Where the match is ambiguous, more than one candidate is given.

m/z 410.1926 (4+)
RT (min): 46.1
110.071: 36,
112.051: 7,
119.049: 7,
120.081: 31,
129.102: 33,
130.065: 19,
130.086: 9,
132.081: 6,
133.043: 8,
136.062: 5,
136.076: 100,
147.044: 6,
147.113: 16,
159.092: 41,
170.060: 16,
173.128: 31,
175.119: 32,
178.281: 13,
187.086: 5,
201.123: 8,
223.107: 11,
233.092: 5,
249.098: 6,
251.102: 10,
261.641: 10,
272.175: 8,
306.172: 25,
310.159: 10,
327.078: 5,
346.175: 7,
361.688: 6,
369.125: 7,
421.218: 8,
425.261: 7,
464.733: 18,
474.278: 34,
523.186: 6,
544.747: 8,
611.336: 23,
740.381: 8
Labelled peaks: 110.071 -> immonium H, 133.043 -> immonium C(cam), 136.076 -> immonium Y, 159.092 -> immonium W, 173.128 -> internal SI-CO, 175.119 -> y_1, 201.123 -> internal SI, 223.107 -> a_2, 233.092 -> b_2-H2O, 251.102 -> b_2, 306.172 -> y_5++, 310.159 -> y_8+++, 346.175 -> b_3-H2O, 361.688 -> y_6-H2O++, 421.218 -> y_7++, 464.733 -> y_8++, 474.278 -> y_4, 544.747 -> y_9++, 611.336 -> y_5, 740.381 -> y_6
Peptide call: YSIWC(cam)STEHGNKR (prob. 0.99)
Modified residues: carbamidomethylation on C5; Molecular formula: C70H104N22O22S; Calculated mass: 1636.7416 Da; Share of listed intensity explained: 66%; Backbone bonds with an ion: 8 of 12; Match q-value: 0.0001; Neutral mass: 1636.741 Da; Order not fixed by the main ion series: Y1-S2, I3-W4, G10-K12

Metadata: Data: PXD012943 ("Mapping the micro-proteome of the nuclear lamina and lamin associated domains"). Organism(s): Mus musculus. Proteolytic enzyme: trypsin. The fragmentation method was HCD, and the measurements were made on LTQ Orbitrap.